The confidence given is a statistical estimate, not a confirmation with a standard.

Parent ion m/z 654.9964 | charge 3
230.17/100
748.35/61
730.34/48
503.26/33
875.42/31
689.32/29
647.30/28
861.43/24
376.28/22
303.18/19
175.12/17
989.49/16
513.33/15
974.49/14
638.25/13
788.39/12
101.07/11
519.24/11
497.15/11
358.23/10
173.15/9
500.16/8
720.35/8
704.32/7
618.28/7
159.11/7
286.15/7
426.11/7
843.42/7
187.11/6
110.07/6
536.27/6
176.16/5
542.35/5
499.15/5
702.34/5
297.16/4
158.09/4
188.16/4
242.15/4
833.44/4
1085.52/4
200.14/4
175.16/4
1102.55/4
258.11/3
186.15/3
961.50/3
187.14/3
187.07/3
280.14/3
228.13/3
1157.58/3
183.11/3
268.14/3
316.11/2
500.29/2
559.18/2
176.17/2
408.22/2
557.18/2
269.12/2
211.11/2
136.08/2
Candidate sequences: {"[TMT6plex]-Q[Deamidated]C[Carbamidomethyl]QTLQVSVADAEQR": "55%", "[TMT6plex]-QC[Carbamidomethyl]Q[Deamidated]TLQVSVADAEQR": "40%"}
Protein match: Keratin, type II cytoskeletal 4 (KRT4, P19013); Protein's organism: Homo sapiens
Labelled peaks (top candidate):
y1 +R	175.12
y2 +Q	303.18
y4 +AE	503.26
y5 +D	618.28
y6 +A	689.32
y7 +V	788.39
y8 +S	875.42
y9 +V	974.49
y10 +Q	1102.55
b2 +[TMT6plex]-Q[Deamidated]C[Carbamidomethyl]	519.24
b3 +Q	647.30
b4 +T	748.35
b5 +L	861.43
b6 +Q	989.49
y1-NH3	158.09
y2-NH3	286.15
y10-NH3	1085.52
b4-H2O	730.34
b5-H2O	843.42
b8-H2O	1157.58
a4	720.35
a5	833.44
a6	961.50
int. VS-CO	159.11
int. AD	187.07
int. VS	187.11
int. QV-CO	200.14
int. QV	228.13
int. LQ	242.15
int. EQ	258.11
int. DAE	316.11
Imm-Q	101.07
tag ion	230.17

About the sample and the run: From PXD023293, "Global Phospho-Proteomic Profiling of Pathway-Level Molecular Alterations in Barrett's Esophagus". The sample was prepared from Homo sapiens. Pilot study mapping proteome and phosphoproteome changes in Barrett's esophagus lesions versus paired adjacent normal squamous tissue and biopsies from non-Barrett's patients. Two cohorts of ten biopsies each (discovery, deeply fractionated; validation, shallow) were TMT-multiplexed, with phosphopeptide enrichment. Sample conditions: material: esophageal biopsy; multiplexed: Barrett's esophagus, paired adjacent normal and non-Barrett's control biopsies. The protease used was trypsin. Spectra from Q Exactive HF-X. Where isotope peaks gave a fragment's charge, it was converted to its singly charged m/z.